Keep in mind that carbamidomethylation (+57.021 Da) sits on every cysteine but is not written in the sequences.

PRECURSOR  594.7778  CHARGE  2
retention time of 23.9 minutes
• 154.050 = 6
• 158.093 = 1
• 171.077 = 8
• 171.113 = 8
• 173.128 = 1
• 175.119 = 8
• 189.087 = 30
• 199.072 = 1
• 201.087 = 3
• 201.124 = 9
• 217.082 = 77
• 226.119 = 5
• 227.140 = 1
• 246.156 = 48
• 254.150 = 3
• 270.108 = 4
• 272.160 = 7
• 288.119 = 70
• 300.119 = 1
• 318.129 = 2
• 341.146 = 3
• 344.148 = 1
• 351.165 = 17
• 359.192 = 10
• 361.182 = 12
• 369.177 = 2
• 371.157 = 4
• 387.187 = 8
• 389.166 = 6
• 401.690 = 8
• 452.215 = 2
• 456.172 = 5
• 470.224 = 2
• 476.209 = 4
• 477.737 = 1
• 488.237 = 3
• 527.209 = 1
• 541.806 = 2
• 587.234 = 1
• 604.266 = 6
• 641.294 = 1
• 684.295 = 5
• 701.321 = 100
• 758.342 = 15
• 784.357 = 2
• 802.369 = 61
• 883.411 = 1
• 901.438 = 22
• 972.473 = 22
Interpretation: SEAVTPQDDAR
Est. probability: 0.99
Mods: none; Calculated monoisotopic mass: 1187.5418 Da; Share of listed intensity explained: 92%; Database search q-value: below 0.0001; Protein match: Heme biosynthesis operon protein HemX (PA5258, Q9HTT7); Position in protein: 2-12; Taxon: Pseudomonas aeruginosa
Fragment matches:
y1: 175.119
y2: 246.156
y3: 361.182
y4: 476.209
y5: 604.266
y6: 701.321
y6++: 351.165
y7: 802.369
y7++: 401.690
y8: 901.438
y9: 972.473
b2: 217.082
b3: 288.119
b4: 387.187
b5: 488.237
y1-NH3: 158.093
y6-NH3: 684.295
y7-H2O: 784.357
y9-H2O++: 477.737
b2-H2O: 199.072
b3-H2O: 270.108
b4-H2O: 369.177
b5-H2O: 470.224
a2: 189.087
a4: 359.192
internal AV: 171.113
internal VT-CO: 173.128
internal EA: 201.087
internal VT: 201.124
internal PQ: 226.119
internal AVT-H2O: 254.150
internal AVT: 272.160
internal PQD: 341.146
internal PQDD: 456.172
internal PQDDA: 527.209

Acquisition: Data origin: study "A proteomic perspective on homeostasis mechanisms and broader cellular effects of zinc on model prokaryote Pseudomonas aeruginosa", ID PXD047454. Species of origin: Pseudomonas aeruginosa PAO1. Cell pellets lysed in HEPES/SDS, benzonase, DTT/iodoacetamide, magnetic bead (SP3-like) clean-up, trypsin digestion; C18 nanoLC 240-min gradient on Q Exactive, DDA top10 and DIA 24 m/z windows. Sample conditions: material: cells; medium: M9 minimal medium; time: 16 h (mid-log phase). enzyme=trypsin. Recorded on Q Exactive.